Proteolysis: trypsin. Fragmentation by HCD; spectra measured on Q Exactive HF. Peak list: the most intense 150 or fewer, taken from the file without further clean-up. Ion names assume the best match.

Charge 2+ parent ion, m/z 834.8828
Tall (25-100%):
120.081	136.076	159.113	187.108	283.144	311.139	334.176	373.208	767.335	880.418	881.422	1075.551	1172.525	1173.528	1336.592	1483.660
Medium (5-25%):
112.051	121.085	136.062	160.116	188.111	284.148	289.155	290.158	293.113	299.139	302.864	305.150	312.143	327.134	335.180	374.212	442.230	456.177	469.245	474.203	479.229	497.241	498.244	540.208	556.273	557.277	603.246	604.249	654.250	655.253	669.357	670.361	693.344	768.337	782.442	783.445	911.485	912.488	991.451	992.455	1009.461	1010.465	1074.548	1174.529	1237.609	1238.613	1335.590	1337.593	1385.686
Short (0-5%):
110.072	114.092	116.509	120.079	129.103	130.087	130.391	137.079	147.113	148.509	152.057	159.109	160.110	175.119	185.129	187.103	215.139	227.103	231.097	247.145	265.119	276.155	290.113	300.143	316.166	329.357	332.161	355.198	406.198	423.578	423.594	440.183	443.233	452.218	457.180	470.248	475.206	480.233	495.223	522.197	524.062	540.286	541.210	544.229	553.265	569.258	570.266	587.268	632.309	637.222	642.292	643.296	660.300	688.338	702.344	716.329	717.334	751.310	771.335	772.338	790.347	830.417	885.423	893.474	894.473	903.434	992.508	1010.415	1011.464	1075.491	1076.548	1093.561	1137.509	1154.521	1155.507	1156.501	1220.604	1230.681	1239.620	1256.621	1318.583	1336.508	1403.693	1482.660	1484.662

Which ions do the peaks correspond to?
120.081 imm. F, 334.176 b3, 187.108 b2, 159.113 a2, 283.144 int. FY-CO, 1172.525 y9, 136.076 imm. Y, 311.139 int. FY, 767.335 y6, 881.422 y7 13C, 880.418 y7, 373.208 y3, 335.180 b3 13C, 992.455 y8-H2O 13C, 991.451 y8-H2O, 556.273 y5-H3PO4, 768.337 y6 13C, 1010.465 y8 13C, 284.148 int. FY-CO 13C, 654.250 y5, 1074.548 y9-H3PO4, 1009.461 y8, 912.488 y8-H3PO4 13C, 442.230 y4-H3PO4, 911.485 y8-H3PO4, 293.113 int. YE, 669.357 y6-H3PO4, 497.241 b4, 1335.590 y10, 121.085 imm. F 13C, 540.208 y4, 557.277 y5-H3PO4 13C, 327.134 int. YY, 655.253 y5 13C, 299.139 int. YY-CO, 782.442 y7-H3PO4, 188.111 b2 13C, 474.203 int. FYY, 456.177 int. YYE, 469.245 a4, 498.244 b4 13C, 312.143 int. FY 13C, 670.361 y6-H3PO4 13C, 479.229 b4-H2O, 374.212 y3 13C, 603.246 int. FYYE, 160.116 a2 13C, 1237.609 y10-H3PO4, 443.233 y4-H3PO4 13C, 129.103 y1-H2O, 642.292 b5-H2O, 316.166 b3-H2O, 475.206 int. FYY 13C, 480.233 b4-H2O 13C, 227.103 int. PE, 147.113 y1, 470.248 a4 13C, 130.087 y1-NH3, 457.180 int. YYE 13C, 355.198 y3-H2O, 771.335 b6-H2O, 1482.660 y11, 569.258 int. YYEI, 137.079 imm. Y 13C, 643.296 b5-H2O 13C, 541.210 y4 13C, 637.222 y5-NH3, 660.300 b5, 247.145 int. VF, 265.119 int. YE-CO, 406.198 int. YEI, 570.266 int. YYEI 13C, 1011.464 y8 13C2, 300.143 int. YY-CO 13C, 1155.507 y9-NH3, 1154.521 y9-H2O, 1156.501 y9-NH3 13C, 632.309 a5, 522.197 y4-H2O, 276.155 y2

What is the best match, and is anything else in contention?
SVFYYEILNS(ph)PEK
Posterior probability: 0.99

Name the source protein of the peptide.
14-3-3 protein beta/alpha (YWHAB, P31946), residues 177 to 189 (shared; other genes: 1).

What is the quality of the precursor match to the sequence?
The calculated m/z comes out at 834.8815, for an error of +1.6 ppm.

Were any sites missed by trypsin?
No site was missed.